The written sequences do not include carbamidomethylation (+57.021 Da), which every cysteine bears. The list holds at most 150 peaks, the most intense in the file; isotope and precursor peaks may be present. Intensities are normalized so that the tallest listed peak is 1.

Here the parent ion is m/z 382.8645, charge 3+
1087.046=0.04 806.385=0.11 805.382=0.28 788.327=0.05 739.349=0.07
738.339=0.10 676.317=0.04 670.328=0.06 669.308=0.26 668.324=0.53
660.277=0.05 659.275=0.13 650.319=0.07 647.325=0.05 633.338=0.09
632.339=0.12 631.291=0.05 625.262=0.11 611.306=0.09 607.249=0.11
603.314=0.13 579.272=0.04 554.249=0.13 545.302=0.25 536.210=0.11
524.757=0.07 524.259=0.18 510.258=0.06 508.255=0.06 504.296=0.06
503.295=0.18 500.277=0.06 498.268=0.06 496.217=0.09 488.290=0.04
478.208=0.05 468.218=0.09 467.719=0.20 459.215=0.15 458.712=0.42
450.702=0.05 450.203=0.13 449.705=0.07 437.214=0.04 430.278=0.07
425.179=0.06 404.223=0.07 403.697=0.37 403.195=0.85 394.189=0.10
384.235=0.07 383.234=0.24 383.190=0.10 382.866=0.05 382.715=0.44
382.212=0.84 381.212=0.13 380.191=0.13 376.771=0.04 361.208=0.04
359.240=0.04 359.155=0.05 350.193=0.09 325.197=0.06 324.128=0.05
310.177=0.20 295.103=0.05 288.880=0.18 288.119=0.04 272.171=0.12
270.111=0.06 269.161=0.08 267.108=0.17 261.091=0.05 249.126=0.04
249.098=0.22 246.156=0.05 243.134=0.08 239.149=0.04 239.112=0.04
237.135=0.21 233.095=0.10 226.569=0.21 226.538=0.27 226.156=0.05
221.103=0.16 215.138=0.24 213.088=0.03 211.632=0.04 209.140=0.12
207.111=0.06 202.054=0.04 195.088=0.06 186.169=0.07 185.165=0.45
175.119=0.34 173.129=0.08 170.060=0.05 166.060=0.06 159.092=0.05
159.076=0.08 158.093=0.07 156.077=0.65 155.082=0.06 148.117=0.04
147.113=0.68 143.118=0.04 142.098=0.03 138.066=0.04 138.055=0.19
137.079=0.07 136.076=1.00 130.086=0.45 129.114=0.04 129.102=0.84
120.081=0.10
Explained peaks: 147.113 = y1 +K, 310.177 = y2 +Y, 381.212 = y3 +A, 510.258 = y4 +E, 611.306 = y5 +T, 668.324 = y6 +G, 805.382 = y7 +H, 403.195 = y7++, 467.719 = y8++ +E, 524.259 = y9++ +I, 129.102 = y1-H2O, 130.086 = y1-NH3, 650.319 = y6-H2O, 394.189 = y7-H2O++, 458.712 = y8-H2O++, 185.165 = a2, 382.866 = precursor+++, 270.111 = int(GTE-H2O), 288.119 = int(GTE), 324.128 = int(EHG), 359.155 = int(GTEA), 380.191 = int(IEH), 425.179 = int(EHGT), 437.214 = int(IEHG), 136.076 = imm Y, 137.079 = imm Y isotope, 148.117 = y1 isotope, 186.169 = a2 isotope, 403.697 = y7++ isotope, 459.215 = y8-H2O++ isotope, 468.218 = y8++ isotope, 524.757 = y9++ isotope, 806.385 = y7 isotope
Best match: VIEHGTEAYK (secure)
Calculated monoisotopic mass: 1145.5717 Da; Precursor mass error: -0.0 ppm; Cleavages seen: 9 of 9; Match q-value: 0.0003; Source protein: Amidohydrolase (CBS1_09760, A0ABX5QU55); Residues: 245-254; Species: Fervidobacterium changbaicum; Residues the ladder does not order: none

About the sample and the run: The origin of the sample is Fervidobacterium changbaicum. The proteins underwent trypsin digestion. The spectra were recorded on Orbitrap Exploris 480.